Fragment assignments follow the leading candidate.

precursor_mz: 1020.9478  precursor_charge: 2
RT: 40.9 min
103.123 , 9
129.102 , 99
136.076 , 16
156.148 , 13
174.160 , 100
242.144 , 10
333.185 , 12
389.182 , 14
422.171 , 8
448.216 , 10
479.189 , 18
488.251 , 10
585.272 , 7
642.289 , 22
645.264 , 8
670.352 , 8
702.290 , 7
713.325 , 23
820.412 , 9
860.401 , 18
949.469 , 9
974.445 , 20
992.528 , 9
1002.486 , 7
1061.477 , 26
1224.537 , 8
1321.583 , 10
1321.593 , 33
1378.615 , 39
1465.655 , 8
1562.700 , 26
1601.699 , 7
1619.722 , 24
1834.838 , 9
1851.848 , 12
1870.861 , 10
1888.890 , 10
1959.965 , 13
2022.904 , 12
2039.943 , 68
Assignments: y3 +ASR 333.185 | y4 +D 448.216 | y5 +H 585.272 | y6 +G 642.289 | y7 +A 713.325 | y8 +F 860.401 | y9 +N 974.445 | y10 +S 1061.477 | y11 +Y 1224.537 | y12 +P 1321.593 | y13 +G 1378.615 | y14 +S 1465.655 | y15 +P 1562.700 | y16 +G 1619.722 | b3 +(pyro)-QFY 422.171 | b4 +G 479.189 | y16-H2O 1601.699 | b6-H2O 645.264 | b7-H2O 702.290 | immonium Y 136.076
Best candidate: (pyro)-QFYGPSGPYSNFAGHDASR
Reliability: confident, 99%
Molecular formula: C92H121N25O29; Theoretical neutral mass: 2039.8762 Da; Mass error: +2.4 ppm; Share of listed intensity explained: 43%; Cleavages seen: 14 of 18; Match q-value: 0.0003; Observed mass: 2039.881 Da; Residues whose order the peaks leave open: Q1-Y3, A17-R19

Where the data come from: Enzymatic digestion was performed using trypsin.